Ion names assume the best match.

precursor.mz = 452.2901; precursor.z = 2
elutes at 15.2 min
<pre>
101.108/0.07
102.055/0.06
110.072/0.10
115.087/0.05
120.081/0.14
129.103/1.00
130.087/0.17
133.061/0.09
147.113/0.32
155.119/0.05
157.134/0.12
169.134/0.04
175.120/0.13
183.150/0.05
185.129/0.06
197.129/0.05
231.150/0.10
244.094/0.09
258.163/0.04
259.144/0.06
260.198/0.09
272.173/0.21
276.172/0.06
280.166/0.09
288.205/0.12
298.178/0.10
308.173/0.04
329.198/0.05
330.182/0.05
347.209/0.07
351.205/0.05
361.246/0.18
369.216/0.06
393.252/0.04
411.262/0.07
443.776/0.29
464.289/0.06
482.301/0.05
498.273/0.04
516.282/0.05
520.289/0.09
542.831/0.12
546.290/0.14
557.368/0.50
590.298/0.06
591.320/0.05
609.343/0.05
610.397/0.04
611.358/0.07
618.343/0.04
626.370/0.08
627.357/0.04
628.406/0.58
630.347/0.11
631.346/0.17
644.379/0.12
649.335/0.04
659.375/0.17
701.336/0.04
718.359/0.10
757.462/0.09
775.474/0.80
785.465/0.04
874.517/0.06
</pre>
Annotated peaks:
y1: 147.113
y2: 260.198
y3: 361.246
y5: 557.368
y6: 628.406
y7: 775.474
b2: 276.172
b3: 347.209
b5++: 272.173
b6: 644.379
b7: 757.462
y1-H2O: 129.103
y1-NH3: 130.087
y6-H2O: 610.397
b2-H2O: 258.163
b2-NH3: 259.144
b3-H2O: 329.198
b3-NH3: 330.182
b6-H2O: 626.370
b6-NH3: 627.357
a1: 101.108
parent-NH3++: 443.776
int(PV-CO): 169.134
int(PV): 197.129
int(PVT-H2O): 280.166
int(PVT): 298.178
int(APVT): 369.216
int(PVTI): 411.262
imm. F: 120.081
Top hit: KFAPVTIK
Confidence: 0.99
Precursor mass error: +7.4 ppm
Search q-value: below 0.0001
Protein: PSP1 C-terminal domain-containing protein (DVU_2057, Q72AE0)
Position in protein: 173-180
Organism: Nitratidesulfovibrio vulgaris
Precursor neutral mass: 902.566 Da
Residues whose order the peaks leave open: P4-V5

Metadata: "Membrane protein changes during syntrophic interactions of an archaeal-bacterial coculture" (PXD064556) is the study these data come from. The study covers Nitratidesulfovibrio vulgaris str. Hildenborough and Methanococcus maripaludis S2. Recorded for this sample: material: whole cells; medium: CCMA medium, anaerobic, 37 °C; time: stationary phase. Cleaved with trypsin. Acquisition details: instrument Orbitrap Exploris 480, fragmentation HCD.